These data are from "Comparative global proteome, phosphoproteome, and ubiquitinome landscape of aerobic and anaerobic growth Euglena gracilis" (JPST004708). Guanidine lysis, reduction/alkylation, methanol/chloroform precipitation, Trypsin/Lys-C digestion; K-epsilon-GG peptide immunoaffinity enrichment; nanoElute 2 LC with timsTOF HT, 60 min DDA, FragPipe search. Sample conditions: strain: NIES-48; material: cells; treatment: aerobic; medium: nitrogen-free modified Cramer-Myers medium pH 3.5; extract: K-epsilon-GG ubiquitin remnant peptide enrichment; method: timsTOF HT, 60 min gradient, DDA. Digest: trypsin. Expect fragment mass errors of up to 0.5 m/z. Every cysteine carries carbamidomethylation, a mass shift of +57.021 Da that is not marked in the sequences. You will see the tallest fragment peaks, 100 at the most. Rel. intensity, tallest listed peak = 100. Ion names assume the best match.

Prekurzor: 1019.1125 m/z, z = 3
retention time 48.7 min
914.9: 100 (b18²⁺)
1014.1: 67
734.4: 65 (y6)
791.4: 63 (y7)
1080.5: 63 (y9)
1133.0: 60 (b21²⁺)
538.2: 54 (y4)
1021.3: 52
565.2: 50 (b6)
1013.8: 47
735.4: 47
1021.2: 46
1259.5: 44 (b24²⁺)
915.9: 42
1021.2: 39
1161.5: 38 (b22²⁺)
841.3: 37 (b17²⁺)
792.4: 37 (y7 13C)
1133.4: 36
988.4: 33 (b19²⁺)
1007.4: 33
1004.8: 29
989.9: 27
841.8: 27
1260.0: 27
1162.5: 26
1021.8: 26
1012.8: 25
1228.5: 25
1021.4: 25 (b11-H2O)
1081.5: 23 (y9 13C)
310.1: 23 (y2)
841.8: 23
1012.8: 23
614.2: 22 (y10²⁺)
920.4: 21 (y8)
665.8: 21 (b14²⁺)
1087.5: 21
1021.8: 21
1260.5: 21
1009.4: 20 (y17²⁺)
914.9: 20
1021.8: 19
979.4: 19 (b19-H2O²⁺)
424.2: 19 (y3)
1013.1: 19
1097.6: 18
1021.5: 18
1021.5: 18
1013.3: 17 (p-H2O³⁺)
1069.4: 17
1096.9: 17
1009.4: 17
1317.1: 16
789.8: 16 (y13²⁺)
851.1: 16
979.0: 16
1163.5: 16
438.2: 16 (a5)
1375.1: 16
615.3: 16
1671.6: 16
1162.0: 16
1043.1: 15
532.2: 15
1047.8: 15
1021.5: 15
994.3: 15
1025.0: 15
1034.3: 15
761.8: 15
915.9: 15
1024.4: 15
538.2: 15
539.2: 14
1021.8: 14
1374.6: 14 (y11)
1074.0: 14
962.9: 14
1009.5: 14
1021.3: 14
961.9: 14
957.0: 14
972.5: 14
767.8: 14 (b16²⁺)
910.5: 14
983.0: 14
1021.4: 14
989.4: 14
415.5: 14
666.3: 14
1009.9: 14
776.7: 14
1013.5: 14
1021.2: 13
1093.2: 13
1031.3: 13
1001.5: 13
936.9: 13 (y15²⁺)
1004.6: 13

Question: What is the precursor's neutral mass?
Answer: With 1.00728 as the proton mass, (m/z − 1.00728) × 3 = 3054.316 Da.

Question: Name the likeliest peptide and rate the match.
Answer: EAGHAVCGGSISGM[+15.9949]FGFFFCEGPVNNYK
Certainty: 99%

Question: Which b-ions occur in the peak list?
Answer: b6, b14, b16, b17, b18, b19, b21, b22 and b24.

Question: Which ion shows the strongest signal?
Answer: m/z 914.9 represents b18²⁺, namely the first 18 residues (EAGHAVCGGSISGMFGFF), charge 2+.